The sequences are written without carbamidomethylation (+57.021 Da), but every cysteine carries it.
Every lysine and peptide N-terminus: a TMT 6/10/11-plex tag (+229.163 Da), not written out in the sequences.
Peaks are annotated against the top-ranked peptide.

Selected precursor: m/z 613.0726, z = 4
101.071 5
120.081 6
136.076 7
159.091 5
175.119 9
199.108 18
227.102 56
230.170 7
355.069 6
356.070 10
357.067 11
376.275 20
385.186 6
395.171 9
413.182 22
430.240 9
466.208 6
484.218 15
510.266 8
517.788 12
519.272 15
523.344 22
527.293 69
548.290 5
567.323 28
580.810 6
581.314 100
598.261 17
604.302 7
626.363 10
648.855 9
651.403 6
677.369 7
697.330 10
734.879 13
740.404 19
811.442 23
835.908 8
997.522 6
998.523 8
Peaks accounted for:
mz,ion
376.275,y1
523.344,y2
651.403,y3
517.788,b5^2+
567.323,b6^2+
648.855,b7^2+
677.369,b8^2+
734.879,b9^2+
835.908,b11^2+
101.071,Imm-Q
120.081,Imm-F
136.076,Imm-Y
230.170,tag ion
Match: KDCTAVYGDSDQQFK (prob. 0.99)
Modified residues: only the fixed ones
Monoisotopic mass: 2448.2564 Da
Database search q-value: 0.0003
Measured neutral mass: 2448.261 Da
Order taken from the database: K1-A5, S10-D11

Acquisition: Sample origin: Oceanidesulfovibrio marinus. Experimental condition: run type: fraction series; strain: CS1; material: cells. Proteins were proteolysed with trypsin. The instrument in this experiment was Q Exactive Plus; ions were fragmented by HCD.